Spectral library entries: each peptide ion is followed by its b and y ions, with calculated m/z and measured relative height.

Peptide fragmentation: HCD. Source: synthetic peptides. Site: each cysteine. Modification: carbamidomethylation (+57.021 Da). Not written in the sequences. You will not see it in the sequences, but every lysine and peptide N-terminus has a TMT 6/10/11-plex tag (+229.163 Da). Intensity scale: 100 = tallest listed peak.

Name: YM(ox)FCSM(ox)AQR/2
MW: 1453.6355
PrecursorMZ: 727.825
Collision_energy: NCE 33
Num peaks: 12
175.119 100 y1
303.178 9 y2
374.215 22 y3
393.234 82 b1
521.250 10 y4
540.269 21 b2
608.282 5 y5
768.313 5 y6
847.368 14 b4
915.381 11 y7
934.400 41 b5
1081.435 7 b6

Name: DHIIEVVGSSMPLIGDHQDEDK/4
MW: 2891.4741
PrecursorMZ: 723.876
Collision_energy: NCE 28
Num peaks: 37
298.174 9 b3++
354.716 11 b4++
376.276 6 y1
419.237 100 b5++
468.771 60 b6++
482.256 12 b2
491.303 2 y2
499.258 4 y11+++
500.749 2 y6++
518.305 10 b7++
546.816 11 b8++
586.773 5 y8++
590.332 4 b9++
595.340 12 b3
620.345 3 y3
633.848 1 b10++
643.315 6 y9++
699.857 3 y10++
708.424 7 b4
735.372 3 y4
747.895 3 b12++
748.383 60 y11++
813.903 11 y12++
837.467 10 b5
857.419 12 y13++
863.431 3 y5
900.935 13 y14++
929.446 55 y15++
936.535 6 b6
978.980 19 y16++
1000.490 3 y6
1028.515 4 y17++
1035.604 1 b7
1093.036 3 y18++
1172.538 9 y8
1285.622 2 y9
1495.759 2 y11

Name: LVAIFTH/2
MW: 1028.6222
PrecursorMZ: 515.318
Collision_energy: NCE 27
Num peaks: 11
156.077 100 y1
257.124 37 y2
343.254 5 b1
404.193 11 y3
442.323 6 b2
513.360 19 b3
517.277 1 y4
626.444 39 b4
687.382 1 y6
773.512 39 b5
874.560 48 b6